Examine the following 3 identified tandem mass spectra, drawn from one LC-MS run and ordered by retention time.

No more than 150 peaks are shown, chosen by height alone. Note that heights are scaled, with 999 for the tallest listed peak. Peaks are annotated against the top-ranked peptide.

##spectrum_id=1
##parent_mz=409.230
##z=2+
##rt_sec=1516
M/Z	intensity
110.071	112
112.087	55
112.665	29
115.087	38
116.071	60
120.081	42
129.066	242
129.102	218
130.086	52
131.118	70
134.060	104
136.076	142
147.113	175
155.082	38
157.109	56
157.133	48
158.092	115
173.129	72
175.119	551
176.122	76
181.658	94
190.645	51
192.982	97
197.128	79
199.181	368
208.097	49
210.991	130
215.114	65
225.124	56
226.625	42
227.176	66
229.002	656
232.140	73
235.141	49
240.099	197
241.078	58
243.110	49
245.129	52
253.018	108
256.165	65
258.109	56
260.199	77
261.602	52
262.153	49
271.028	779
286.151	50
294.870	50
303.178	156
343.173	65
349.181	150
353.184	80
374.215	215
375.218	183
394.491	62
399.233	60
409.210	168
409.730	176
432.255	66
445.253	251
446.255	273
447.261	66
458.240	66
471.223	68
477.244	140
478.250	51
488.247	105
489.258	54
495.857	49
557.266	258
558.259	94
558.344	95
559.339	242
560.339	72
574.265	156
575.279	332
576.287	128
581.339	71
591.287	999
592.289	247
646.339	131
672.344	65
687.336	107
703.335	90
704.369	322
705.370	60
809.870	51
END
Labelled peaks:
| m/z | ion |
|---|---|
| 112.087 | imm R-NH3 |
| 157.109 | y1-H2O |
| 158.092 | y1-NH3 |
| 175.119 | y1 |
| 176.122 | y1 iso1 |
| 199.181 | a2 |
| 227.176 | b2 |
| 245.129 | y2-NH3 |
| 262.153 | y2 |
| 349.181 | y3 |
| 477.244 | y4 |
| 478.250 | y4 iso1 |
| 574.265 | y5-NH3 |
| 591.287 | y5 |
| 592.289 | y5 iso1 |
| 687.336 | y6-NH3 |
| 704.369 | y6 |
| 705.370 | y6 iso1 |
Candidate: LLNQSSR
Assignment confidence: very high, 99%

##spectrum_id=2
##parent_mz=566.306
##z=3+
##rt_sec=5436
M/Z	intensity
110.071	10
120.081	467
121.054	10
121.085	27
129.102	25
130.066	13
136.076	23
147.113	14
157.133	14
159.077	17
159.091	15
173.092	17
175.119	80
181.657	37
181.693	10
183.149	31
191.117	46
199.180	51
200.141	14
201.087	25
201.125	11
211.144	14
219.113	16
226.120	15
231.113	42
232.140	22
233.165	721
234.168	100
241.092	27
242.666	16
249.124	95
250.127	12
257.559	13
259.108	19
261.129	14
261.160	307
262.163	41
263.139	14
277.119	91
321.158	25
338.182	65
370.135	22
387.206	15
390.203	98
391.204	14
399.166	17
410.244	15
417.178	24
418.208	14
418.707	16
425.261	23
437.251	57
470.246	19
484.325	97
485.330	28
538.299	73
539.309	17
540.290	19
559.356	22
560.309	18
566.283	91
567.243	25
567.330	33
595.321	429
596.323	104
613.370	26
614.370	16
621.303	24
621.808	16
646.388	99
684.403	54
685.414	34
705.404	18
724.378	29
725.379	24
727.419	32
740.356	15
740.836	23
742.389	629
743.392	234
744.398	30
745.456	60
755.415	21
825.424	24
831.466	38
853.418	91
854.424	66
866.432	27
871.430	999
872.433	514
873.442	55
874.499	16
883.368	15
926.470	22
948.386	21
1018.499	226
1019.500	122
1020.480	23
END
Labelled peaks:
| m/z | ion |
|---|---|
| 120.081 | imm F |
| 121.085 | imm F iso1 |
| 175.119 | y1 |
| 226.120 | b3 |
| 242.666 | y4++ |
| 410.244 | b5 |
| 484.325 | y4 |
| 485.330 | y4 iso1 |
| 560.309 | precursor-H2O+++ |
| 613.370 | y5 |
| 614.370 | y5 iso1 |
| 684.403 | y6 |
| 831.466 | y7 |
| 866.432 | b9 |
Candidate: APGALVNDQFAEPLVR
Assignment confidence: high, 90%
Further peaks fit a co-eluting peptide: LFEFGTVYR, 2+, precursor 566.30. Ions: b2 261.160, y2 338.182, b3 390.203, y3 437.251, y4 538.299, y5 595.321, y6 742.389, y7 871.430, y8 1018.499

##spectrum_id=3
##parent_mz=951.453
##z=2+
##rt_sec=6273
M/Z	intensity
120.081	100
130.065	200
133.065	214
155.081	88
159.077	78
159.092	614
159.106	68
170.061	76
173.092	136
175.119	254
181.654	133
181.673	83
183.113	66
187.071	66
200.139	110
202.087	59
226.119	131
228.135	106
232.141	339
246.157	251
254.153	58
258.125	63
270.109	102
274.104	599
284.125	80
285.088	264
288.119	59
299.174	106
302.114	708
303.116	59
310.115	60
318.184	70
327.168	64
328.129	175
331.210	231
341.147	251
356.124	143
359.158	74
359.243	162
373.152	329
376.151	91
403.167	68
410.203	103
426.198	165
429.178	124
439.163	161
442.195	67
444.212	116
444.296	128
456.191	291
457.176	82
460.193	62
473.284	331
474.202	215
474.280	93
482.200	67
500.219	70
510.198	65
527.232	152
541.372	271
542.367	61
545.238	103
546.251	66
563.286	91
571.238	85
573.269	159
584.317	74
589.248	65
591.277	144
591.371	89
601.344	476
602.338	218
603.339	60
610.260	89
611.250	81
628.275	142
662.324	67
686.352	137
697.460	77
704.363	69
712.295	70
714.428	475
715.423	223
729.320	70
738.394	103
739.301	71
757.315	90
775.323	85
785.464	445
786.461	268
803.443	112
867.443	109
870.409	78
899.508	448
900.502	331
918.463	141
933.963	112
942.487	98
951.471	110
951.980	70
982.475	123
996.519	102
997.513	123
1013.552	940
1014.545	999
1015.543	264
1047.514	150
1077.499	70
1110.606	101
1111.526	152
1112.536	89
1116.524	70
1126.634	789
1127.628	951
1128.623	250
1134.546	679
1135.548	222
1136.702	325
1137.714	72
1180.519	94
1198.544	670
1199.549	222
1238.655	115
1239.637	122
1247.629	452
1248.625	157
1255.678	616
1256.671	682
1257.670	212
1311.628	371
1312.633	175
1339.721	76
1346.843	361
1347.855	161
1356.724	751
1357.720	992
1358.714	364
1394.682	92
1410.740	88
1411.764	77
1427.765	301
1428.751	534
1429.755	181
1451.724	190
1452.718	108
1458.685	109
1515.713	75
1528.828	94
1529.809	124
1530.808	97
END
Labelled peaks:
| m/z | ion |
|---|---|
| 120.081 | imm F |
| 159.077 | b2 |
| 175.119 | y1 |
| 232.141 | y2 |
| 274.104 | b3 |
| 331.210 | y3 |
| 426.198 | b5-H2O |
| 444.212 | b5 |
| 444.296 | y4 |
| 563.286 | a6 |
| 573.269 | b6-H2O |
| 591.277 | b6 |
| 591.371 | y5 |
| 686.352 | b7-H2O |
| 704.363 | b7 |
| 738.394 | y6 |
| 803.443 | y7-CH4SO |
| 867.443 | y7 |
| 982.475 | y8 |
| 1047.514 | y9-CH4SO |
| 1111.526 | y9 |
| 1112.536 | y9 iso1 |
| 1134.546 | y10-CH4SO |
| 1135.548 | y10-CH4SO iso1 |
| 1180.519 | y10-H2O |
| 1198.544 | y10 |
| 1199.549 | y10 iso1 |
| 1247.629 | y11-CH4SO |
| 1248.625 | y11-CH4SO iso1 |
| 1311.628 | y11 |
| 1312.633 | y11 iso1 |
| 1451.724 | y13-CH4SO |
| 1452.718 | y13-CH4SO iso1 |
| 1458.685 | y12 |
| 1515.713 | y13 |
Candidate: TGDLGFLSEDEM[+15.9949]FIVGR
Assignment confidence: very high, 99%
Further peaks fit a co-eluting peptide: WDATATELNNALQNLAR, 2+, precursor 950.98. Ions: y2 246.157, b2 302.114, y3 359.243, b3 373.152, y4 473.284, b4 474.202, b5 545.238, y5 601.344, y6 714.428, b7 775.323, y7 785.464, y8 899.508, y9 1013.552, y10 1126.634, y11 1255.678, y12 1356.724, y13 1427.765

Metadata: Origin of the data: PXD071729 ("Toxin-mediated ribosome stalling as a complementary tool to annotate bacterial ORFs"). Organism(s): Mycobacterium tuberculosis H37Rv. The digest was prepared with trypsin. Acquisition was done on Orbitrap Eclipse.